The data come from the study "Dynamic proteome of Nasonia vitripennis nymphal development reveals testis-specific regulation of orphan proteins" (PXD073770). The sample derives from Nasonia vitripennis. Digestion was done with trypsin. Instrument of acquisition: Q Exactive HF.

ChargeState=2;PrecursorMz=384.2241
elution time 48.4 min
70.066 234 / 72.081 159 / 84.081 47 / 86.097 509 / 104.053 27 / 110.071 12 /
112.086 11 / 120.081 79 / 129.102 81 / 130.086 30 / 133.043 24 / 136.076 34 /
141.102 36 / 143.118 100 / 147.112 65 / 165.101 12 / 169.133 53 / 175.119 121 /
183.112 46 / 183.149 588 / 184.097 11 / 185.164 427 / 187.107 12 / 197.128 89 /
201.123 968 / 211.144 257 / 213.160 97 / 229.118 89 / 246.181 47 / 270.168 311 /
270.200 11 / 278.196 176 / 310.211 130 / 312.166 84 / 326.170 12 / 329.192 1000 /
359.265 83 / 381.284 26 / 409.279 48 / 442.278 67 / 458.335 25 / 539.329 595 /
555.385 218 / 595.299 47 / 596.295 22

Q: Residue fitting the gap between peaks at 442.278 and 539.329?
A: The residue matching the gap of 97.051 is proline (P), residue mass 97.053.

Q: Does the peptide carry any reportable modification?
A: No, none to report.

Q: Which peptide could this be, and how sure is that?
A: DLPIPGR - 0.95

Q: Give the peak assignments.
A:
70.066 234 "imm(P)" / 72.081 159 "none" / 84.081 47 "none" / 86.097 509 "imm(L/I)" / 104.053 27 "none" / 110.071 12 "none" /
112.086 11 "imm(R-NH3)" / 120.081 79 "none" / 129.102 81 "none" / 130.086 30 "none" / 133.043 24 "none" / 136.076 34 "none" /
141.102 36 "none" / 143.118 100 "none" / 147.112 65 "none" / 165.101 12 "none" / 169.133 53 "none" / 175.119 121 "y1" /
183.112 46 "none" / 183.149 588 "internal-LP-CO" / 184.097 11 "none" / 185.164 427 "none" / 187.107 12 "none" / 197.128 89 "none" /
201.123 968 "a2" / 211.144 257 "internal-LP" / 213.160 97 "none" / 229.118 89 "b2" / 246.181 47 "none" / 270.168 311 "y5++" /
270.200 11 "none" / 278.196 176 "none" / 310.211 130 "none" / 312.166 84 "y3-NH3" / 326.170 12 "b3" / 329.192 1000 "y3" /
359.265 83 "none" / 381.284 26 "none" / 409.279 48 "none" / 442.278 67 "y4" / 458.335 25 "none" / 539.329 595 "y5" /
555.385 218 "none" / 595.299 47 "none" / 596.295 22 "none"
Likely also present: LVPVLVK, 2+, precursor 384.27. Ions: 147.112 (y1) | 213.160 (b2) | 246.181 (y2) | 310.211 (b3) | 359.265 (y3) | 409.279 (b4) | 458.335 (y4) | 555.385 (y5)